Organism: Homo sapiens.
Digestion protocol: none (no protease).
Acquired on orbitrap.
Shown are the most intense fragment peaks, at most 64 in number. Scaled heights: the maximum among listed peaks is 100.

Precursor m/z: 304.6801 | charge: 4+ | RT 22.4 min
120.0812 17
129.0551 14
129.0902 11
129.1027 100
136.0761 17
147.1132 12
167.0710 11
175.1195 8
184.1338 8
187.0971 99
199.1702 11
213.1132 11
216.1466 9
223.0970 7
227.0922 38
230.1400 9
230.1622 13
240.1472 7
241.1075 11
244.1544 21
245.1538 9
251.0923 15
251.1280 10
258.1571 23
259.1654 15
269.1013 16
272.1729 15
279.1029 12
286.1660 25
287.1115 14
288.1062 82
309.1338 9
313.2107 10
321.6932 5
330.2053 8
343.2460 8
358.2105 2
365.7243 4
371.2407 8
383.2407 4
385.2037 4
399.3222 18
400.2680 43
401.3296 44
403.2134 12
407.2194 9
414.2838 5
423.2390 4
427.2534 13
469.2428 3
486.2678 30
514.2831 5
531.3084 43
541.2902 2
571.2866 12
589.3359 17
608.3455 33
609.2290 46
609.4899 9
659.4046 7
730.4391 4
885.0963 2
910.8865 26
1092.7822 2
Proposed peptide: RTLDAKMPRK - 0.99
Chemical formula: C51H94N18O14S
Explained intensity: 32%
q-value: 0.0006
Measured neutral mass: 1214.691 Da
Peaks accounted for: 129.1027 y1-H2O | 147.1132 y1 | 230.1622 a2 | 240.1472 b2-H2O | 244.1544 y6^3 | 258.1571 b2 | 321.6932 y5-NH3^2 | 330.2053 y5^2 | 343.2460 a3 | 365.7243 y6^2 | 371.2407 b3 | 383.2407 y3-NH3 | 385.2037 int MPR | 400.2680 y3 | 423.2390 y7^2 | 469.2428 b4-NH3 | 486.2678 b4 | 514.2831 y4-NH3 | 531.3084 y4 | 659.4046 y5 | 730.4391 y6